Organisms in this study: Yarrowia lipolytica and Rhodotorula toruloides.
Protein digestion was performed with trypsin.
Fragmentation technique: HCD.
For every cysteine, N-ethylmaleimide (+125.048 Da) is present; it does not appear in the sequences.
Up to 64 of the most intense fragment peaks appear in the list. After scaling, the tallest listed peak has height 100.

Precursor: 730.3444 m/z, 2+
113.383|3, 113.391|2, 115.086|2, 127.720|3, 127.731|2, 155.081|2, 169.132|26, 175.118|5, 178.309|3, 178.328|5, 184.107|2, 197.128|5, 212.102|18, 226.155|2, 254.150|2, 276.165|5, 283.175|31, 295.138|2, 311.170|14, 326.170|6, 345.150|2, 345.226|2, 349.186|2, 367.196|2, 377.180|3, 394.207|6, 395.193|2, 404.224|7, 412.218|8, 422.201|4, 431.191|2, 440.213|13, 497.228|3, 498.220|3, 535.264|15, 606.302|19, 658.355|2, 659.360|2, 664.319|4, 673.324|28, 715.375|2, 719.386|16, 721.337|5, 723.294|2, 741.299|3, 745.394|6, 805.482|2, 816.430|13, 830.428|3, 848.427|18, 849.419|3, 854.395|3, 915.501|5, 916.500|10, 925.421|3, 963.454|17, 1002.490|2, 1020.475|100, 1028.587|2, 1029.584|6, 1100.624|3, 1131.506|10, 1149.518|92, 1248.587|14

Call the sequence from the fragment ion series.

From precursor m/z 730.3444 and charge 2+, the neutral mass comes to 1458.674 Da.

y-ion ladder, read starting at the C-terminus, from H2O plus a proton (19.018):
y1 175.118: +156.100 = R
y2 276.165: +101.047 = T
y3 404.224: +128.059 = Q
y4 535.264: +131.040 = M
y5 606.302: +71.038 = A
y6 719.386: +113.084 = L/I
y7 848.427: +129.041 = E
y8 963.454: +115.027 = D
y9 1020.475: +57.021 = G
y10 1149.518: +129.043 = E
y11 1248.587: +99.069 = V
From the end of the y ladder to the whole peptide (MH+): 211.09 = tentatively N + P, order unknown

For the b series, read from the N-terminus and start from a proton (1.007):
b(n) 212.102: +211.095 = tentatively N + P, order unknown
b(n) 311.170: +99.068 = V
b(n) 440.213: +129.043 = E
b(n) 741.299: +301.086 = residues not identified by this step
b(n) 854.395: +113.096 = L/I
b(n) 925.421: +71.026 = A

Combined: {211.095}VEGDELAMQTR. These steps give only the mass of each gap. L is written for L/I.

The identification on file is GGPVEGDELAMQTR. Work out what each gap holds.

- GGP: calculated 211.096, observed 211.095
The peptide's calculated mass is 1458.677 Da.

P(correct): 99%
Annotated peaks:
1020.475	y9
1149.518	y10
283.175	a4
673.324	y12²⁺
169.132	int. PV-CO
606.302	y5
212.102	b3
848.427	y7
963.454	y8
719.386	y6
535.264	y4
311.170	b4
1248.587	y11
440.213	b5
1131.506	y10-H2O
412.218	a5
404.224	y3
326.170	int. PVE
175.118	y1
721.337	prec-H2O²⁺
197.128	int. PV
276.165	y2
664.319	y12-H2O²⁺
422.201	b5-H2O
498.220	int. PVEGD
741.299	b8
925.421	b10
854.395	b9
723.294	b8-H2O
254.150	int. GPV
155.081	int. GP
184.107	a3
Likely also present: GASGSALVASGNAAIGR/2 at m/z 729.88, with y3 345.226, y8 745.394, y9 816.430, y10 915.501, y11 1028.587